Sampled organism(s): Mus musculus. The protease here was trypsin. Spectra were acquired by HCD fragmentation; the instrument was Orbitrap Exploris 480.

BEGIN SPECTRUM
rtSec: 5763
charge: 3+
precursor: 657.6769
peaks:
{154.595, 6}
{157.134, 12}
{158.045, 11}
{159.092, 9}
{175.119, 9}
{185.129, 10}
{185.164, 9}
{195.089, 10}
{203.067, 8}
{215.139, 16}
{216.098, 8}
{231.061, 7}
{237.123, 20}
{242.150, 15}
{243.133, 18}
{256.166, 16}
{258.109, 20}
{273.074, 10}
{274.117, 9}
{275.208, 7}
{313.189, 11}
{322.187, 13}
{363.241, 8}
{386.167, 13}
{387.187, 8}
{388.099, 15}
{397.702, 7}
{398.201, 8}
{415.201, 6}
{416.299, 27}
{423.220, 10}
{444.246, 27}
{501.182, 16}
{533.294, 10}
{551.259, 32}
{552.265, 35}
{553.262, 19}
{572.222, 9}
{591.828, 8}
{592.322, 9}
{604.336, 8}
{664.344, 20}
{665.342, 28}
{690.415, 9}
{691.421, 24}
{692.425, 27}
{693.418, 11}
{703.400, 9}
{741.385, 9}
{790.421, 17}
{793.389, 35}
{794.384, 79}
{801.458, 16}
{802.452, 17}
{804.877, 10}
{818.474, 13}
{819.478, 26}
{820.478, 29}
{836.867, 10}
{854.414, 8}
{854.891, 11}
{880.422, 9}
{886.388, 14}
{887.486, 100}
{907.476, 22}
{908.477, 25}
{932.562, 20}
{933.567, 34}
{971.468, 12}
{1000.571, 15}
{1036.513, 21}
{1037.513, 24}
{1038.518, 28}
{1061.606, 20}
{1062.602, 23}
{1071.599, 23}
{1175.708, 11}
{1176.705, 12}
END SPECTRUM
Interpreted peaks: 533.294 (y4); 604.336 (y5 +A); 703.400 (y6 +V); 887.486 (y8 +PS); 444.246 (y8++); 1000.571 (y9 +L); 1071.599 (y10 +A); 258.109 (b3 +AGE); 386.167 (b4 +Q); 971.468 (b9); 387.187 (y3-H2O); 591.828 (y11-NH3++); 313.189 (IQA internal); 159.092 (imm W)
Possible identities:
  AGEQSWIQALPSVAKEEK | confident, 99%
Modifications: none
Monoisotopic mass: 1970.0109 Da
Mass error: -1.0 ppm
Backbone bonds with an ion: 8 of 17
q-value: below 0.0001
Protein's organism: Mus musculus
Neutral mass: 1970.009 Da
Residues whose order the peaks leave open: A1-E3, S5-Q8, P11-S12, K15-K18